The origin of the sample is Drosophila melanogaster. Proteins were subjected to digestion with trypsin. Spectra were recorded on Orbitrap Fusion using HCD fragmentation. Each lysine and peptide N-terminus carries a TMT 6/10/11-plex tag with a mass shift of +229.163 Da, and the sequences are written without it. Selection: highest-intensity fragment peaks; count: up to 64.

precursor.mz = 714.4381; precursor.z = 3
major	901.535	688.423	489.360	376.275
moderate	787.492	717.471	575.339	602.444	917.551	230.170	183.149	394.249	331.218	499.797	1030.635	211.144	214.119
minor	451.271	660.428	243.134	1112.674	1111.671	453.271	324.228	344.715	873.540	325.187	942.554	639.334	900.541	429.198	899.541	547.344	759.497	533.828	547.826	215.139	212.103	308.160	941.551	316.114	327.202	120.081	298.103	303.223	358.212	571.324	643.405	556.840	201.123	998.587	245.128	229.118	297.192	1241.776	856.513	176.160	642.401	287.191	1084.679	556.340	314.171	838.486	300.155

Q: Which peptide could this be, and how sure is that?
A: {"TPFLVNPLLEADILK": "99%"}

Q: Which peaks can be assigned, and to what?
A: [(120.08, "immonium F"), (183.15, "internal-PL-CO"), (201.12, "internal-DI-CO"), (211.14, "internal-PL"), (212.10, "internal-NP"), (214.12, "internal-VN"), (215.14, "internal-LE-CO"), (229.12, "internal-DI"), (230.17, "tag ion"), (243.13, "internal-LE"), (245.13, "internal-PF"), (298.10, "internal-EAD-H2O"), (300.16, "internal-ADI"), (303.22, "a1"), (314.17, "internal-LEA"), (316.11, "internal-EAD"), (324.23, "internal-PLL"), (325.19, "internal-NPL"), (327.20, "internal-LVN"), (331.22, "b1"), (358.21, "internal-PFL"), (376.28, "y1"), (429.20, "internal-LEAD"), (453.27, "internal-PLLE"), (489.36, "y2"), (547.34, "a3"), (571.32, "internal-PFLVN"), (575.34, "b3"), (602.44, "y3"), (639.33, "internal-PLLEAD"), (660.43, "a4"), (688.42, "b4"), (717.47, "y4"), (759.50, "a5"), (787.49, "b5"), (873.54, "a6"), (899.54, "y6-H2O"), (900.54, "y6-H2O iso1"), (901.54, "b6"), (917.55, "y6"), (998.59, "b7"), (1030.64, "y7"), (1111.67, "b8"), (1112.67, "b8 iso1")]

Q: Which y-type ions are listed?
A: y1, y2, y3, y4, y6 and y7.

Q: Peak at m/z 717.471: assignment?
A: At m/z 717.471 the ion is y4, which denotes the last 4 residues (DILK), charge 1+.

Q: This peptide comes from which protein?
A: RH33950p (CG11109, Q6NNV8), residues 6 to 20; it is shared, with other genes numbering 1.

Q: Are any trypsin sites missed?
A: The peptide contains none.